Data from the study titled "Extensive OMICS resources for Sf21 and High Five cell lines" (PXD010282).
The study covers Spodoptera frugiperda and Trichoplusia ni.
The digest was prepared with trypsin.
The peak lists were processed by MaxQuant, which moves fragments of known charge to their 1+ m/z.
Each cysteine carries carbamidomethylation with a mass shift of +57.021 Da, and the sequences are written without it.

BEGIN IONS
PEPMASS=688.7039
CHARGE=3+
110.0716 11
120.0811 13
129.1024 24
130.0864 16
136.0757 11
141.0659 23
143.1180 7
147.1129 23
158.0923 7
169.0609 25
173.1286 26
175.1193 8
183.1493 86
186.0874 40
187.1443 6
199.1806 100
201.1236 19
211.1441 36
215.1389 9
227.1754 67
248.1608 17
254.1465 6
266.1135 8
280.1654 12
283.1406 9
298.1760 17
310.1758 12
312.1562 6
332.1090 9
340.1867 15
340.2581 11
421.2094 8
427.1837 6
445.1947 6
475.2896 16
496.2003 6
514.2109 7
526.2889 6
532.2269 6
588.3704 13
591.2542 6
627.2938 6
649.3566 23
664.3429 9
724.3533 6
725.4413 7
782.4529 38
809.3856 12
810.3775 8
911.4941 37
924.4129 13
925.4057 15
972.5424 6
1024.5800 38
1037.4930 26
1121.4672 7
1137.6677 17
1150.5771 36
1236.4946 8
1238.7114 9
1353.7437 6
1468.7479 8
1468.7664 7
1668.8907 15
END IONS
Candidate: ANPLSLDDTLLEGHLNLTK
Chance of being right: 99%
Could also be: n/a
Molecular formula: C90H150N24O31
Calculated mass: 2063.0899 Da
Precursor mass error: -0.0 ppm
Backbone bonds with an ion: 14 of 18
Neutral mass: 2063.090 Da
Order not shown by the fragments: A1-N2, S5-L6, G13-H14, N16-L17
Assignments: 110.0716 [imm H]; 129.1024 [y1-H2O]; 130.0864 [y1-NH3]; 147.1129 [y1]; 158.0923 [a2]; 169.0609 [b2-NH3]; 186.0874 [b2]; 248.1608 [y2]; 266.1135 [b3-NH3]; 280.1654 [PLS-H2O internal]; 283.1406 [b3]; 298.1760 [PLS internal]; 332.1090 [DDT internal]; 445.1947 [LDDT internal]; 475.2896 [y4]; 526.2889 [PLSLD internal]; 588.3704 [y5]; 782.4529 [y7]; 911.4941 [y8]; 1024.5800 [y9]; 1137.6677 [y10]; 1238.7114 [y11]; 1353.7437 [y12]; 1468.7664 [y13]; 1668.8907 [y15]